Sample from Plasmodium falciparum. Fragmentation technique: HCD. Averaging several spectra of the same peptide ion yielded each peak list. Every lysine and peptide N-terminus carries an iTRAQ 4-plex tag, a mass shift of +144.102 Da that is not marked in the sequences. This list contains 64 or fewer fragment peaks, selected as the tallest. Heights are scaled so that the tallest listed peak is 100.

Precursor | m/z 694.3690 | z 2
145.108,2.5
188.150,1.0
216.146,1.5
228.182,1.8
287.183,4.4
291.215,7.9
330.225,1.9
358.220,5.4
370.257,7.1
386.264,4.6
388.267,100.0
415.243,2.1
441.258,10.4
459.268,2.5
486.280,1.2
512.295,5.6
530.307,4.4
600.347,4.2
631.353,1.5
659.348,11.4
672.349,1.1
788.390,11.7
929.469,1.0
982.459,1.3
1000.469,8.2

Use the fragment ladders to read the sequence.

Precursor (2+) at m/z 694.3690: neutral mass 1386.723 Da.

The y ladder begins at 19.018 (water plus a proton) and is read from the C-terminus:
y1 291.215: +272.197 = K(+144.10)
y2 388.267: +97.052 = P
y4 600.347: +212.080 = maybe D + P; order not shown
y(n) 929.469: +329.122 = an unresolved gap
How far from the last y ion to MH+? 458.26 = an unresolved gap

Starting from a proton (1.007), the b series reads from the N-terminus:
b1 216.146: +215.139 = A with the terminal +144.10
b2 287.183: +71.037 = A
b3 358.220: +71.037 = A
b4 459.268: +101.048 = T
b5 530.307: +71.039 = A
b6 659.348: +129.041 = E
b7 788.390: +129.042 = E
b9 1000.469: +212.079 = maybe D + P; order not shown
(MH+ - H2O) less the final b ion: 369.25 = maybe K(+144.10) + P; order not shown

Reading, N- to C-terminus: AAATAEE<gap 212.079>PK (unresolved stretches are given as masses).

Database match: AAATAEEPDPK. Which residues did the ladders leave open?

Gap 212.079 -> PD (212.080)
The peptide's calculated mass is 1386.723 Da.

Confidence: 99%
Ion assignments: 145.108 = tag ion, 188.150 = a1, 216.146 = b1, 287.183 = b2, 291.215 = y1, 330.225 = a3, 358.220 = b3, 370.257 = y2-H2O, 388.267 = y2, 441.258 = b4-H2O, 459.268 = b4, 512.295 = b5-H2O, 530.307 = b5, 600.347 = y4, 631.353 = a6, 659.348 = b6, 788.390 = b7, 929.469 = y7, 982.459 = b9-H2O, 1000.469 = b9